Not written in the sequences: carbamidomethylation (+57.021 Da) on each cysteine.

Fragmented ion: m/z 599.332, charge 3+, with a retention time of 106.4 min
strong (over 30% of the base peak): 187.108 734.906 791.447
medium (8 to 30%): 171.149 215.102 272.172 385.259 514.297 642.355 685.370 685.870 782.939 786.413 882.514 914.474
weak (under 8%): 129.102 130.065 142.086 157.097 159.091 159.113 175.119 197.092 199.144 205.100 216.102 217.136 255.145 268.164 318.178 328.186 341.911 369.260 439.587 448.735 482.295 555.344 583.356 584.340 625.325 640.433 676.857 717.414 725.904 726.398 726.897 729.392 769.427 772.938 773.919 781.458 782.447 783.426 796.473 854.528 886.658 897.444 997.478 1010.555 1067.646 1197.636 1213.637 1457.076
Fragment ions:
- 175.119: y1 +R
- 272.172: y2 +P
- 385.259: y3 +L
- 514.297: y4 +E
- 642.355: y5 +Q
- 729.392: y6 +S
- 786.413: y7 +G
- 914.474: y8 +Q
- 1213.637: y10 +WL
- 685.370: y11^2 +R
- 734.906: y12^2 +V
- 791.447: y13^2 +L
- 215.102: b2 +DV
- 328.186: b3 +L
- 583.356: b5 +VR
- 769.427: b6 +W
- 882.514: b7 +L
- 255.145: y2-17
- 625.325: y5-17
- 897.444: y8-17
- 448.735: y8-18^2
- 676.857: y11-17^2
- 725.904: y12-18^2
- 726.398: y12-17^2
- 782.447: y13-18^2
- 782.939: y13-17^2
- 197.092: b2-18
- 187.108: a2
- 854.528: a7
- 369.260: int LVR
- 555.344: int LVRW
- 159.091: W immonium
- 685.870: y11^2 13C
- 726.897: y12-17^2 13C
Candidate: DVLVRWLQGSQELPR - 99%
Modifications: none
Elemental formula: C80H130N24O23
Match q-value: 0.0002
Measured neutral mass: 1794.974 Da
Order not shown by the fragments: D1-V2

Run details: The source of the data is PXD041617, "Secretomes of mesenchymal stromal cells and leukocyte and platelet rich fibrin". The biological source of the sample is Homo sapiens. Sample details: material: L-PRF conditioned medium; extract: conditioned medium, 3 kDa ultrafiltration. Proteins were cut into peptides with trypsin. Instrument: LTQ Orbitrap Elite; fragmentation: HCD.